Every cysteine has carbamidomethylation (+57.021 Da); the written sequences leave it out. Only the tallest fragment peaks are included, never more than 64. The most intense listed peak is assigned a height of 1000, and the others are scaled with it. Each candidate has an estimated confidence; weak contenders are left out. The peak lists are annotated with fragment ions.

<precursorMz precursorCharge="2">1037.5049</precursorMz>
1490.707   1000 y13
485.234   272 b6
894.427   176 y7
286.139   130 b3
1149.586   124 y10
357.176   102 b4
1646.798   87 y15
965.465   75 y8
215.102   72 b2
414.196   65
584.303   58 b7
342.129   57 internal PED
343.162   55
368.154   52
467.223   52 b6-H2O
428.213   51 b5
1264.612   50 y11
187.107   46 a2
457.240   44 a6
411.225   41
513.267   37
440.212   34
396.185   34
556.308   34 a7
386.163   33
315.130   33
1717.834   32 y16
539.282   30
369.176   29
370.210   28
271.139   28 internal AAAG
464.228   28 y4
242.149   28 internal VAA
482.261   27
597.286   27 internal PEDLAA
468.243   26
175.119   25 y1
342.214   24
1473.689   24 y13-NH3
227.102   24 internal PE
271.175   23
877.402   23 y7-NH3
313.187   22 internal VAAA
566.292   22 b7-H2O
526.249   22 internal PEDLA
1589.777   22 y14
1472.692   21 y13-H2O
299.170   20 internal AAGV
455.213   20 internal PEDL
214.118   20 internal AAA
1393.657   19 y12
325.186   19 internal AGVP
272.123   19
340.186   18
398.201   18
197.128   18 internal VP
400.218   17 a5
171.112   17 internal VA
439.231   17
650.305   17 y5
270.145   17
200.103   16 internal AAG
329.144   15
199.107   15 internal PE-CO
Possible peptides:
- DVAAAGVPEDLAAPFWSMAR | confident
Molecular formula: C93H140N24O28S
Theoretical neutral mass: 2072.9990 Da
Mass error: -1.8 ppm
Share of listed intensity explained: 81%
Protein match: Glutamate--tRNA ligase 1 (gltX1, Q5LWB2)
Species: Ruegeria pomeroyi
Observed mass: 2072.995 Da

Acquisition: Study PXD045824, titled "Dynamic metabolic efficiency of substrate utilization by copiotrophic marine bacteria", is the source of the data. Species in the dataset: Alteromonas macleodii and Ruegeria pomeroyi DSS-3. The sample: strain: DSS-3; material: cells; medium: glucose + acetate. The digesting enzyme was trypsin. These spectra were measured on Orbitrap Fusion.